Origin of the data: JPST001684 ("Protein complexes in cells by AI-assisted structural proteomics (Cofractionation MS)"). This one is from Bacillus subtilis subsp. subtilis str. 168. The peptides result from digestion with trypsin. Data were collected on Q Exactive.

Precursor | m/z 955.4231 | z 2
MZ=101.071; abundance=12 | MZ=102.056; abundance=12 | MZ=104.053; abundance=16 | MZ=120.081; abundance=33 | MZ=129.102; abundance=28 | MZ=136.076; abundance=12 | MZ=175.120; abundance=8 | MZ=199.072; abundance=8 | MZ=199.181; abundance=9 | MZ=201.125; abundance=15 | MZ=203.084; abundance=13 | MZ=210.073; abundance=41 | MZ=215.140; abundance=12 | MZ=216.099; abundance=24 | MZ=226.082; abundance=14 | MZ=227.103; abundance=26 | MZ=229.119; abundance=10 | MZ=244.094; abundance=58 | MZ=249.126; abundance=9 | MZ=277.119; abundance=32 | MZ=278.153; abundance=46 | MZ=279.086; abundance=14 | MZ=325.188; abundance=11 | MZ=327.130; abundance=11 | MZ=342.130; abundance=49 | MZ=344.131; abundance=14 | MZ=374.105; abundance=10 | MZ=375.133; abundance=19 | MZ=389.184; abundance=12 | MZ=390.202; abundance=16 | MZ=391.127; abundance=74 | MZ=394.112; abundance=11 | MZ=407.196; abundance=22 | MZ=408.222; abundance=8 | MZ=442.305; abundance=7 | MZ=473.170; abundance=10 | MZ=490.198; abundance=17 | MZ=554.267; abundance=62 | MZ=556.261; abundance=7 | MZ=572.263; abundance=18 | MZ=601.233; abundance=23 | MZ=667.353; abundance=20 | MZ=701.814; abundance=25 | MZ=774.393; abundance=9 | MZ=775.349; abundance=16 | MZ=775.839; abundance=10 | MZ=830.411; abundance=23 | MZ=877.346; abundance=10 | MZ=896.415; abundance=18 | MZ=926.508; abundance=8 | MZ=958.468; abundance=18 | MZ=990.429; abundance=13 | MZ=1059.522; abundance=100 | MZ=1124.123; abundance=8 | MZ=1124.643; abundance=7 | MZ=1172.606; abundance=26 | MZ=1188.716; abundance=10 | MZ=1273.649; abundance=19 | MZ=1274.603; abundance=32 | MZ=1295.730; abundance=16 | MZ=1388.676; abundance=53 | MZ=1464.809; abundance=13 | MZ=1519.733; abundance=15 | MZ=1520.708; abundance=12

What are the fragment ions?
  278.153 y_2 +MK
  407.196 y_3 +E
  554.267 y_4 +F
  667.353 y_5 +I
  830.411 y_6 +Y
  958.468 y_7 +Q
  1059.522 y_8 +T
  1172.606 y_9 +I
  1273.649 y_10 +T
  1388.676 y_11 +D
  1519.733 y_12 +M
  244.094 b_2 +NE
  391.127 b_3 +M(ox)
  129.102 y_1-H2O
  389.184 y_3-H2O
  226.082 b_2-H2O
  327.130 b_3-CH4SO
  374.105 b_3-NH3
  216.099 a_2
  215.140 int TI
  249.126 int FE-CO
  277.119 int FE
  279.086 int M(ox)M
  390.202 int IFE
  394.112 int M(ox)MD
  101.071 Imm-Q
  102.056 Imm-E
  104.053 Imm-M
  120.081 Imm-F
  136.076 Imm-Y

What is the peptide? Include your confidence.
NEM(ox)MDTITQYIFEMK, very high, 98%

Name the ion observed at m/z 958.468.
Ion: y_7. m/z: 958.468. Corresponds to the last 7 residues (QYIFEMK), charge 1+.

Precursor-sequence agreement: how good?
Referenced to the computed m/z of 955.4227, the error is +0.5 ppm.